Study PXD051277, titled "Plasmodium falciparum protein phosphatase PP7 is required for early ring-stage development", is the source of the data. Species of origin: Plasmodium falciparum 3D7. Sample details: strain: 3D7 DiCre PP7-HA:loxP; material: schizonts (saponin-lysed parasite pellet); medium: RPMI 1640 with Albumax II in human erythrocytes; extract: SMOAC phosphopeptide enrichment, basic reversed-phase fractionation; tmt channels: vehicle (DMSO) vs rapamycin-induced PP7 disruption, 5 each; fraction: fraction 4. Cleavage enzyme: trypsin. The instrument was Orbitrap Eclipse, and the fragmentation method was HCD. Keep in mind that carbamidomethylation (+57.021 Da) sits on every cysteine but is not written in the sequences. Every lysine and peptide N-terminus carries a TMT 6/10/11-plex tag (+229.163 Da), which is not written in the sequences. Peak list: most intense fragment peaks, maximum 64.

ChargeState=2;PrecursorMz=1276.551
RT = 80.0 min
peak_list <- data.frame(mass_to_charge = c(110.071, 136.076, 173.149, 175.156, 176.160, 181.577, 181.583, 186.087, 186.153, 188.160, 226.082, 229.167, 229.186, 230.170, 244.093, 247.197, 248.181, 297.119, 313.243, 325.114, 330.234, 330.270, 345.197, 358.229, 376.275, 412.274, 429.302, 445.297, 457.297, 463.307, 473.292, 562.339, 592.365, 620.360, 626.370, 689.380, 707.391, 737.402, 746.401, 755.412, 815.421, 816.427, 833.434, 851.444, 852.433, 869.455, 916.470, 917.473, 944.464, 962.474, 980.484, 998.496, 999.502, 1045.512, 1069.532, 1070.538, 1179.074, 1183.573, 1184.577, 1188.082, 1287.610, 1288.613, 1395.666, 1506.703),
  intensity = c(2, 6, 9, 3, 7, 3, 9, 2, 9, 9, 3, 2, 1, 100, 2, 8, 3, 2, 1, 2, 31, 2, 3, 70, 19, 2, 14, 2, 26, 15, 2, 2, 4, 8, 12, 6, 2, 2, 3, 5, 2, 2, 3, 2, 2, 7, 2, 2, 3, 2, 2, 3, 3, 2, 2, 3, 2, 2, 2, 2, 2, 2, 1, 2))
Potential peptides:
1. QVYSGS(+79.97)ET(+79.97)QNAENEYSK: 80%
2. QVYS(+79.97)GSET(+79.97)QNAENEYSK: 20%
Source protein: Patatin-like phospholipase, putative (PF3D7_0209100, O96176); Location: 33-49; Protein's organism: Plasmodium falciparum
Assignments under the best match:
136.08: immonium Y
186.09: internal-NA
226.08: internal-EN-H2O
230.17: whole tag
244.09: internal-EN
330.23: a1
358.23: b1
376.28: y1
429.30: a2
445.30: y2-H2O
457.30: b2
463.31: y2
592.37: a3
620.36: b3
626.37: y3
689.38: b4-H2O
707.39: b4
737.40: y4-H2O
746.40: b5-H2O
755.41: y4
833.43: b6-H3PO4
851.44: y5-H2O
852.43: y5-NH3
869.46: y5
962.47: b7-H3PO4
980.48: y6-H2O
998.50: y6
999.50: y6 iso1
1069.53: y7
1070.54: y7 iso1
1183.57: y8
1184.58: y8 iso1